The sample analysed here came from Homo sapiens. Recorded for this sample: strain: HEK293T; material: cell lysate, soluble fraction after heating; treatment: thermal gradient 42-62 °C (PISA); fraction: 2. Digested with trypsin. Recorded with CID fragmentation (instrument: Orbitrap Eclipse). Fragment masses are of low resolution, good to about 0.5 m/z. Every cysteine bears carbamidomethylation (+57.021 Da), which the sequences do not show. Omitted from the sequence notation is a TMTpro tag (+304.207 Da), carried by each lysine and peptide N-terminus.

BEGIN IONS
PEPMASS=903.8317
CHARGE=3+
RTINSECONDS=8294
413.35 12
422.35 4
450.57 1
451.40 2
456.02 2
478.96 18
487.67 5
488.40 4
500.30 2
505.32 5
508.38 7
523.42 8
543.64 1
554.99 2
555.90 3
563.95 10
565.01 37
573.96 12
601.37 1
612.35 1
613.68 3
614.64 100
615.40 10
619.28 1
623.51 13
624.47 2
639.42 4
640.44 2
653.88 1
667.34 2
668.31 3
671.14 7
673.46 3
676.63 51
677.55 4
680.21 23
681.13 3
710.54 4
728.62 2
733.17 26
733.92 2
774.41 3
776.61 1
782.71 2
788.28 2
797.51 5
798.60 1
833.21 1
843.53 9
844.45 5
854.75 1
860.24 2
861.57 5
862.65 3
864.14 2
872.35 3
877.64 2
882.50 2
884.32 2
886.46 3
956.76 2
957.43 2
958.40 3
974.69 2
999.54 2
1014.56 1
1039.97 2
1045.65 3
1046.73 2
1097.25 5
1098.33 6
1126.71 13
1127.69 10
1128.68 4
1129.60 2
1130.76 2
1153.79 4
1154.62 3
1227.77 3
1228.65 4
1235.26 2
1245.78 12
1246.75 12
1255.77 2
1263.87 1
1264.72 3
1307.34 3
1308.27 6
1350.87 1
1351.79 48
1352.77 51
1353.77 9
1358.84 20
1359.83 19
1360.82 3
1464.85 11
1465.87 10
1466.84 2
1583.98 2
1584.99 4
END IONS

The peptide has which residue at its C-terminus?
Residue: lysine (K).

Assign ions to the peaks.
{"451.40": "y_1", "508.38": "y_2", "639.42": "y_3", "710.54": "y_4", "797.51": "y_5", "1126.71": "y_8", "563.95": "y_8++", "1351.79": "y_10", "676.63": "y_10++", "1464.85": "y_11", "733.17": "y_11++", "505.32": "b_2", "673.46": "b_4", "774.41": "b_5", "861.57": "b_6", "974.69": "b_7", "1045.65": "b_8", "523.42": "b_8++", "573.96": "b_9++", "1245.78": "b_10", "623.51": "b_10++", "1358.84": "b_11", "680.21": "b_11++", "728.62": "b_12++", "1583.98": "b_13", "843.53": "b_6-H2O", "1227.77": "b_10-H2O", "614.64": "b_10-H2O++", "640.44": "y_3 M+1", "798.60": "y_5 M+1", "844.45": "b_6-H2O M+1", "862.65": "b_6 M+1", "1046.73": "b_8 M+1", "1127.69": "y_8 M+1", "1246.75": "b_10 M+1", "1359.83": "b_11 M+1", "1465.87": "y_11 M+1"}

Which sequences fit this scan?
#1 EAPATSIATVLPQPMTSAMGK [0.99]

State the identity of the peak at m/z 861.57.
m/z 861.57 is due to b_6, that is, the first 6 residues (EAPATS), charge 1+.

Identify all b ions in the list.
b2, b4, b5, b6, b7, b8, b9, b10, b11, b12 and b13.